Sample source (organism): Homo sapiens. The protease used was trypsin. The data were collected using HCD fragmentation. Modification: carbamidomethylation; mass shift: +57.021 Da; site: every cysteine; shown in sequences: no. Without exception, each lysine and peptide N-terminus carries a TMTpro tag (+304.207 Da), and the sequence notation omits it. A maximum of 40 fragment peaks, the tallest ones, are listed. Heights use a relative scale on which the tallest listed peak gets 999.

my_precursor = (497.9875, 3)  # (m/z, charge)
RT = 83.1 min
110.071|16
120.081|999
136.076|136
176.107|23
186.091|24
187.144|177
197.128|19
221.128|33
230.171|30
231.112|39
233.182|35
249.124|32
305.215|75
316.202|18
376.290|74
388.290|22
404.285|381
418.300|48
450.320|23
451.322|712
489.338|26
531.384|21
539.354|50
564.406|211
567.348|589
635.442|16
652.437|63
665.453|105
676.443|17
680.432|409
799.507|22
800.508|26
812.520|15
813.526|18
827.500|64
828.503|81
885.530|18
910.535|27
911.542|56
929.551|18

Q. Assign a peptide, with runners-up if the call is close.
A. VYLFTIK, 0.99

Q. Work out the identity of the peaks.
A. 120.081 imm(F) | 136.076 imm(Y) | 221.128 internal FT-CO | 231.112 internal FT-H2O | 249.124 internal FT | 305.215 cleaved tag | 376.290 a1+ | 404.285 b1+ | 451.322 y1+ | 539.354 a2+ | 564.406 y2+ | 567.348 b2+ | 652.437 a3+ | 665.453 y3+ | 680.432 b3+ | 799.507 a4+ | 812.520 y4+ | 827.500 b4+ | 910.535 b5-H2O+